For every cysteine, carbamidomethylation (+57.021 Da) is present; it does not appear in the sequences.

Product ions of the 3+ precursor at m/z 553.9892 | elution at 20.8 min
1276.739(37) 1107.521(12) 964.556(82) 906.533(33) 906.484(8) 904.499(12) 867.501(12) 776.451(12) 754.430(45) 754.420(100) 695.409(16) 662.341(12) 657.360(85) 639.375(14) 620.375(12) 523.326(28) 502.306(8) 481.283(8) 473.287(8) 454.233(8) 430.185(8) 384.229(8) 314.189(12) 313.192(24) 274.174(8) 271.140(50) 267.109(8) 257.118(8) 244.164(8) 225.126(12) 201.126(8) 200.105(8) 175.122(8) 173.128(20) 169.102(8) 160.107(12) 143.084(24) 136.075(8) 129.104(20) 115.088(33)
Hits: {"AAQLPSKPLPPSQAVR": "almost certain"}
Modified residues: none
Formula: C74H126N22O21
Precursor mass error: -0.6 ppm
Explained intensity: 65%
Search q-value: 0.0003
From protein: RGG repeats nuclear RNA binding protein A-like (LOC101514998, A0A1S2Z5B7)
Observed mass: 1658.946 Da
Explained peaks:
115.09	a2
143.08	b2
175.12	y1
271.14	b3
384.23	b4
473.29	y4
481.28	b5
502.31	b10++
523.33	internal-PSKPL
620.38	internal-PSKPLP
657.36	y6
695.41	y13++
754.42	y7
867.50	y8
906.53	b9
964.56	y9
1276.74	y12

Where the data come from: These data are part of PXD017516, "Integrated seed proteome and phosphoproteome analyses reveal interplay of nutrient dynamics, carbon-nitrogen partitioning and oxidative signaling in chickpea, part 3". Sampled organism(s): Cicer arietinum. The digest was prepared with trypsin. For these measurements the instrument was TripleTOF 6600.